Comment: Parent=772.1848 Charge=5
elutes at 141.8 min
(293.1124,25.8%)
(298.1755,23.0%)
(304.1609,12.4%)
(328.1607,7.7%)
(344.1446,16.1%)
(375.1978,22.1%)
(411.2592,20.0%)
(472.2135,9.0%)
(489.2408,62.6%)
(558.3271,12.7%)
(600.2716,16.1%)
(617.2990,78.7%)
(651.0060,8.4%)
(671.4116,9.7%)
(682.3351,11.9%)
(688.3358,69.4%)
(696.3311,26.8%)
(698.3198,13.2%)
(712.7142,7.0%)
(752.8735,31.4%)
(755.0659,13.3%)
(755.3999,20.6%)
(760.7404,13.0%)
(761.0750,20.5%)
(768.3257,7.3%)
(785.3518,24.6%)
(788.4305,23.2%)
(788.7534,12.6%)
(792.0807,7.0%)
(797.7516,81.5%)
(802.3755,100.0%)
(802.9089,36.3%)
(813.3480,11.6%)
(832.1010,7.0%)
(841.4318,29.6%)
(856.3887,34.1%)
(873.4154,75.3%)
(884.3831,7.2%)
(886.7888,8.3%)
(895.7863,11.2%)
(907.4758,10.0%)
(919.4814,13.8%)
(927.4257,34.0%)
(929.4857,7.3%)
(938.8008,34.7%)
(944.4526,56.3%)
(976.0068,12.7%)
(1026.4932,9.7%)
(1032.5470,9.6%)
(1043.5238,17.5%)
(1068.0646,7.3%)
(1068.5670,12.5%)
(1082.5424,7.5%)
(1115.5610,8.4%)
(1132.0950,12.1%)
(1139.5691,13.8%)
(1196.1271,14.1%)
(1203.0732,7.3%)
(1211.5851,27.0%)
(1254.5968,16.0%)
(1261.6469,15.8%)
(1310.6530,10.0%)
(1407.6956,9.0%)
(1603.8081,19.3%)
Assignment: SPILFLHSEDDHLVPIHIAQQMYEVAANAQNAER
Probability correct: 0.99
Modifications: none; Molecular formula: C170H262N48O53S; Backbone bonds with an ion: 26 of 33; Source protein: Si:ch211-117n7.6 (si:ch211-117n7.7, A0A8C4EJQ0); Precursor neutral mass: 3855.888 Da; Order not fixed by the main ion series: S1-I3, H7-D10, P15-I16, E33-R34
Assignments: internal YE = 293.11; b3 = 298.18; y2 = 304.16; internal AQQ = 328.16; y3 = 375.20; b4 = 411.26; y4-NH3 = 472.21; y4 = 489.24; b5 = 558.33; y5-NH3 = 600.27; y5 = 617.30; b17^3 = 651.01; b6 = 671.41; y6 = 688.34; b12^2 = 696.33; b13^2 = 752.87; b20^3 = 755.07; b20^3 isotope = 755.40; y7-NH3 = 785.35; b21^3 = 797.75; y7 = 802.38; b22^3 = 841.43; y8-NH3 = 856.39; y8 = 873.42; b23^3 = 895.79; b16^2 = 907.48; y9-NH3 = 927.43; b24^3 = 938.80; y9 = 944.45; b17^2 = 976.01; y10-NH3 = 1026.49; b18^2 = 1032.55; y10 = 1043.52; b19^2 = 1068.06; b19^2 isotope = 1068.57; b20^2 = 1132.10; b10 = 1139.57; b21^2 = 1196.13; b11 = 1254.60; b22^2 = 1261.65; b24^2 = 1407.70; b14 = 1603.81

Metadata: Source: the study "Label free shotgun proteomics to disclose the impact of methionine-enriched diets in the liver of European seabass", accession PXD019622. The sample comes from Dicentrarchus labrax. Sample details: material: liver; time: 85 days of feeding. Enzyme: trypsin. Instrument for these spectra: Q Exactive.